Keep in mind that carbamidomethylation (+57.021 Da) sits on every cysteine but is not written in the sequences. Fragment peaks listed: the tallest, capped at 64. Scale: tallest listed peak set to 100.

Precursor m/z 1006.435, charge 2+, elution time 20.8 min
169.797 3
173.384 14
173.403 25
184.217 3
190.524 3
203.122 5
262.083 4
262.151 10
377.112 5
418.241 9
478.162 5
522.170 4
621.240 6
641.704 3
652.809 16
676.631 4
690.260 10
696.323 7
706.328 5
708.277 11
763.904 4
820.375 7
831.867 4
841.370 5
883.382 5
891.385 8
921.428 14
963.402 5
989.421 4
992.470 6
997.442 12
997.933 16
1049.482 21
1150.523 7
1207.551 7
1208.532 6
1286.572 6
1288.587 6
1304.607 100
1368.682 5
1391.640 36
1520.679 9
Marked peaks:
y2 +SR	262.151
y4 +GV	418.241
y7 +CGA	706.328
y8 +N	820.375
y9 +T	921.428
y10 +A	992.470
y11 +G	1049.482
y12 +T	1150.523
y13 +G	1207.551
y14 +P	1304.607
y14++	652.809
y15 +S	1391.640
y15++	696.323
y16 +E	1520.679
y18++ +TC	891.385
b5	621.240
b6 +S	708.277
b9 +PGT	963.402
y17-H2O++	831.867
b6-H2O	690.260
a2	203.122
p-H2O++	997.442
p-NH3++	997.933
int CES	377.112
int TCES	478.162
int MTCE	522.170
First choice: VMTCESPGTGATNCGAGVSR
Est. probability: 0.99
PTMs: only the fixed ones
Theoretical neutral mass: 2010.8557 Da
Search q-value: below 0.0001
Protein match: Periplasmic oligopeptide-binding protein (oppA, A0A0D8FXN5)
Position in protein: 440-459
Taxon: Ferrimicrobium acidiphilum
Order not shown by the fragments: V1-M2, T3-C4, C14-A16, G17-V18, S19-R20

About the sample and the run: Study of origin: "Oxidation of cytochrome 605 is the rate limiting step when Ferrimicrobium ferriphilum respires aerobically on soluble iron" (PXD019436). The origin of the sample is Ferrimicrobium acidiphilum DSM 19497. Sample details: run type: fraction series; strain: DSM 19497; material: cells; fraction: basic reverse phase fraction 01. The peptides result from digestion with trypsin. Instrument: Orbitrap Fusion; fragmentation: HCD.